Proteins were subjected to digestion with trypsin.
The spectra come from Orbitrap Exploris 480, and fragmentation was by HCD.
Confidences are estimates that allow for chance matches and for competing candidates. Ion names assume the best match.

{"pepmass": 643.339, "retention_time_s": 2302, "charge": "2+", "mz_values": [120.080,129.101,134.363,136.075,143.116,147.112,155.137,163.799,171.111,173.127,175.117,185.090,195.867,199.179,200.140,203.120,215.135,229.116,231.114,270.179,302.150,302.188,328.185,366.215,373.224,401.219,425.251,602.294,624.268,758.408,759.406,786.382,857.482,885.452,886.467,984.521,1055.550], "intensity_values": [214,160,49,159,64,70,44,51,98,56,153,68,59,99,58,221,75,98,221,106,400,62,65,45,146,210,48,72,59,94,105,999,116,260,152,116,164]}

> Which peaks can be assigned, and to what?
y1 (175.12) | y5 (602.29) | y7 (786.38) | y8 (885.45) | y9 (984.52) | y10 (1055.55) | b2 (231.11) | b3 (302.15) | b4 (401.22) | a2 (203.12) | a4 (373.22) | internal VA-CO (143.12) | internal VA (171.11) | internal PS (185.09) | internal VAV (270.18)

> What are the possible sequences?
MVAVVPSPSWGR
Assignment confidence: 0.99

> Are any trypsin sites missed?
No.